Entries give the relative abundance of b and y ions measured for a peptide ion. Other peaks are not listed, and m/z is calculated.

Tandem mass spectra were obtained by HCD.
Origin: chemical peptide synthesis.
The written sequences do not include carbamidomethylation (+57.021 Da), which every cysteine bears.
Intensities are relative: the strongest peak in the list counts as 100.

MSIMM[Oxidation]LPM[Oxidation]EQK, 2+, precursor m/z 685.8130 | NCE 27
147.113 <12> [y1]
219.080 <20> [b2]
275.171 <7> [y2]
332.164 <22> [b3]
404.214 <5> [y3]
454.714 <3> [y7^2+]
463.204 <5> [b4]
520.235 <23> [y8^2+]
551.249 <2> [y4]
576.777 <13> [y9^2+]
610.240 <7> [b5]
620.293 <6> [y10^2+]
648.302 <100> [y5]
723.324 <6> [b6]
761.386 <37> [y6]
908.422 <56> [y7]
1039.462 <56> [y8]
1152.546 <12> [y9]
1239.578 <6> [y10]

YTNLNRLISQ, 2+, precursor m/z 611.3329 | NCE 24
147.076 <26> [y1]
234.108 <100> [y2]
265.118 <18> [b2]
347.193 <7> [y3]
379.161 <8> [b3]
381.698 <1> [b6^2+]
438.240 <6> [b7^2+]
460.277 <2> [y4]
479.277 <4> [y8^2+]
492.245 <5> [b4]
494.782 <4> [b8^2+]
529.801 <6> [y9^2+]
538.298 <5> [b9^2+]
616.378 <4> [y5]
730.421 <22> [y6]
762.389 <4> [b6]
843.505 <10> [y7]
875.473 <15> [b7]
957.548 <32> [y8]
988.557 <84> [b8]
1058.595 <7> [y9]
1075.589 <19> [b9]

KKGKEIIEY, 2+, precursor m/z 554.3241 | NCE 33
182.081 <85> [y1]
257.197 <19> [b2]
311.124 <20> [y2]
314.219 <11> [b3]
342.724 <13> [b6^2+]
399.266 <28> [b7^2+]
424.208 <6> [y3]
442.314 <13> [b4]
463.787 <61> [b8^2+]
490.277 <4> [y8^2+]
537.292 <4> [y4]
571.356 <17> [b5]
684.440 <72> [b6]
797.524 <100> [b7]
851.451 <30> [y7]
926.567 <43> [b8]
979.546 <43> [y8]

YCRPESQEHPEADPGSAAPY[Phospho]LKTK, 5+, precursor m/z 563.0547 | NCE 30
147.113 <2> [y1]
248.160 <2> [y2]
376.255 <3> [y3]
404.872 <2> [y11^3+]
415.215 <52> [y6^2+]
450.733 <8> [y7^2+]
480.202 <1> [b3]
489.340 <4> [y4]
533.888 <19> [b13^3+]
566.239 <2> [b14^3+]
585.246 <2> [b15^3+]
594.249 <3> [b9^2+]
606.805 <2> [y11^2+]
614.257 <3> [b16^3+]
706.298 <1> [b5]
707.296 <4> [b11^2+]
732.369 <5> [y5]
742.815 <6> [b12^2+]
800.328 <100> [b13^2+]
829.422 <58> [y6]
877.365 <28> [b15^2+]
900.459 <6> [y7]
920.881 <7> [b16^2+]
921.388 <9> [b7]
956.400 <2> [b17^2+]
971.496 <1> [y8]
1050.431 <3> [b8]
1187.490 <5> [b9]

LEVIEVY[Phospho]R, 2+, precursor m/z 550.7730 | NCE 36
175.119 <15> [y1]
243.134 <100> [b2]
342.202 <19> [b3]
418.149 <10> [y2]
517.217 <28> [y3]
646.260 <31> [y4]
759.344 <68> [y5]
858.412 <61> [y6]
987.455 <8> [y7]

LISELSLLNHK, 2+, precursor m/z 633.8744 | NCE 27
147.113 <4> [y1]
227.175 <42> [b2]
284.172 <7> [y2]
314.207 <9> [b3]
398.215 <14> [y3]
412.753 <4> [y7^2+]
443.250 <14> [b4]
477.274 <3> [y8^2+]
511.299 <12> [y4]
520.790 <53> [y9^2+]
556.334 <4> [b5]
577.332 <17> [y10^2+]
624.383 <11> [y5]
643.366 <4> [b6]
711.415 <39> [y6]
756.450 <2> [b7]
824.499 <21> [y7]
953.541 <10> [y8]
1040.573 <100> [y9]
1120.636 <1> [b10]
1153.658 <3> [y10]

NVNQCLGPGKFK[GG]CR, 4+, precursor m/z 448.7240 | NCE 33
175.119 <10> [y1]
214.119 <18> [b2]
328.162 <8> [b3]
335.150 <8> [y2]
336.180 <16> [y7^3+]
355.187 <2> [y8^3+]
426.729 <12> [y5^2+]
455.240 <22> [y6^2+]
456.220 <17> [b4]
503.766 <94> [y7^2+]
532.277 <100> [y8^2+]
577.287 <24> [y3]
588.819 <17> [y9^2+]
616.251 <25> [b5]
668.834 <8> [y10^2+]
724.356 <63> [y4]
852.451 <10> [y5]
909.472 <37> [y6]
1006.525 <4> [y7]
1063.547 <3> [y8]

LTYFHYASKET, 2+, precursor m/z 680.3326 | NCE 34
120.066 <56> [y1]
215.139 <98> [b2]
249.108 <15> [y2]
349.671 <20> [y6^2+]
377.203 <35> [y3]
378.202 <27> [b3]
418.201 <38> [y7^2+]
464.235 <29> [y4]
491.735 <15> [y8^2+]
492.235 <5> [b8^2+]
525.271 <11> [b4]
535.272 <36> [y5]
556.282 <7> [b9^2+]
573.267 <29> [y9^2+]
620.803 <27> [b10^2+]
623.791 <20> [y10^2+]
662.330 <64> [b5]
698.336 <100> [y6]
825.393 <47> [b6]
835.394 <69> [y7]
896.430 <33> [b7]
982.463 <36> [y8]
983.462 <38> [b8]
1111.557 <11> [b9]
1145.526 <22> [y9]
1246.574 <11> [y10]

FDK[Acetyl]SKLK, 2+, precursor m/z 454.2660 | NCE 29
147.113 <30> [y1]
260.197 <19> [y2]
263.103 <25> [b2]
323.218 <26> [y5^2+]
380.732 <27> [y6^2+]
388.292 <7> [y3]
433.208 <24> [b3]
475.324 <38> [y4]
520.240 <9> [b4]
645.429 <73> [y5]
648.335 <5> [b5]
760.456 <100> [y6]

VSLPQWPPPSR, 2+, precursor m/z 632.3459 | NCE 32
175.119 <2> [y1]
187.108 <4> [b2]
277.158 <3> [y5^2+]
359.204 <3> [y3]
370.198 <2> [y6^2+]
434.227 <1> [y7^2+]
456.257 <13> [y4]
482.754 <32> [y8^2+]
539.296 <3> [y9^2+]
553.309 <100> [y5]
711.382 <2> [b6]
739.389 <33> [y6]
867.447 <6> [y7]
964.500 <36> [y8]
1077.584 <1> [y9]
1164.616 <1> [y10]

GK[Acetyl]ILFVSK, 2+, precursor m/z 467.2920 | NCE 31
147.113 <8> [y1]
228.134 <100> [b2]
234.145 <45> [y2]
333.213 <27> [y3]
341.218 <19> [b3]
438.781 <6> [y7^2+]
454.302 <2> [b4]
480.282 <35> [y4]
593.366 <58> [y5]
601.371 <2> [b5]
706.450 <91> [y6]

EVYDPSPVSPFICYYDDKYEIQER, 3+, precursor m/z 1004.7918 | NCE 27
175.119 <3> [y1]
229.118 <34> [b2]
304.162 <2> [y2]
392.182 <5> [b3]
432.220 <4> [y3]
483.256 <2> [y7^2+]
507.209 <18> [b4]
540.770 <2> [y8^2+]
545.304 <4> [y4]
598.283 <1> [y9^2+]
604.261 <2> [b5]
674.347 <3> [y5]
679.815 <2> [y10^2+]
691.293 <5> [b6]
761.346 <2> [y11^2+]
837.410 <4> [y6]
841.362 <6> [y12^2+]
887.415 <1> [b8]
897.904 <2> [y13^2+]
965.505 <6> [y7]
971.438 <1> [y14^2+]
1019.964 <38> [y15^2+]
1063.480 <40> [y16^2+]
1080.532 <6> [y8]
1113.015 <6> [y17^2+]
1161.541 <75> [y18^2+]
1195.559 <4> [y9]
1205.057 <18> [y19^2+]
1253.583 <100> [y20^2+]
1311.097 <13> [y21^2+]
1358.622 <4> [y10]
1392.629 <6> [y22^2+]
1521.686 <3> [y11]
1681.716 <5> [y12]
1794.800 <1> [y13]

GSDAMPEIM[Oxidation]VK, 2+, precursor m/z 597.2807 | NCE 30
145.061 <4> [b2]
147.113 <3> [y1]
246.181 <2> [y2]
260.088 <17> [b3]
331.125 <25> [b4]
366.702 <10> [y6^2+]
393.217 <7> [y3]
462.165 <8> [b5]
506.301 <6> [y4]
635.343 <2> [y5]
732.396 <100> [y6]
863.437 <14> [y7]
934.474 <5> [y8]
1049.501 <2> [y9]

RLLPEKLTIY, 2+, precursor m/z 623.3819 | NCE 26
182.081 <5> [y1]
270.192 <5> [b2]
295.165 <22> [y2]
369.237 <2> [b6^2+]
383.277 <82> [b3]
396.213 <7> [y3]
425.779 <17> [b7^2+]
476.303 <51> [b8^2+]
480.329 <3> [b4]
509.297 <3> [y4]
532.845 <100> [b9^2+]
609.372 <23> [b5]
637.392 <3> [y5]
737.467 <24> [b6]
850.551 <40> [b7]
863.487 <7> [y7]
951.599 <22> [b8]
1064.683 <2> [b9]